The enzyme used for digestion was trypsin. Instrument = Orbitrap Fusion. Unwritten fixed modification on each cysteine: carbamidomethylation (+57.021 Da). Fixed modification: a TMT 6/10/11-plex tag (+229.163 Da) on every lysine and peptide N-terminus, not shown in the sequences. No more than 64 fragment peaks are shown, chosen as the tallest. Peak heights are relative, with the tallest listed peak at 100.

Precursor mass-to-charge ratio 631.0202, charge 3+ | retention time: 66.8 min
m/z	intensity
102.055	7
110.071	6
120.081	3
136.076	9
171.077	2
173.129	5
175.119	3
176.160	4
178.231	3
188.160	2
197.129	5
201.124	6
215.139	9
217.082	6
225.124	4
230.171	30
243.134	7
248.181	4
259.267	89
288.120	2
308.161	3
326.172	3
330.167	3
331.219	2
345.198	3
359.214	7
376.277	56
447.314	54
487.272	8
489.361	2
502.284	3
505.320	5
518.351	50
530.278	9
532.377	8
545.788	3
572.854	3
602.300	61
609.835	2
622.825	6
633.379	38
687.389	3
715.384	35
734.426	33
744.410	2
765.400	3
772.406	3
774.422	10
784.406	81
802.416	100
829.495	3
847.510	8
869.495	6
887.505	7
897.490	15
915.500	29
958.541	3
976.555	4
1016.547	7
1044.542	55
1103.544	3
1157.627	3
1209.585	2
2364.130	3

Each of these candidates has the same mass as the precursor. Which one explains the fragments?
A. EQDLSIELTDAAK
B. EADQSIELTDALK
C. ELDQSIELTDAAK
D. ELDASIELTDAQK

Best fit: A
Matched b and y ions: 15 for A, 3 for B, 13 for C and 2 for D.

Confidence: high, 99%
Fragment annotation:
376.277  y1
447.314  y2
518.351  y3
633.379  y4
734.426  y5
847.510  y6
976.555  y7
359.214  b1
487.272  b2
602.300  b3
715.384  b4
802.416  b5
915.500  b6
1044.542  b7
1157.627  b8
829.495  y6-H2O
958.541  y7-H2O
784.406  b5-H2O
897.490  b6-H2O
331.219  a1
687.389  a4
774.422  a5
887.505  a6
1016.547  a7
173.129  LS-CO internal
197.129  LT-H2O internal
201.124  LS internal
215.139  LT internal
217.082  TD internal
225.124  IE-H2O internal
243.134  IE internal
288.120  TDA internal
330.167  SIE internal
102.055  immonium E
230.171  whole tag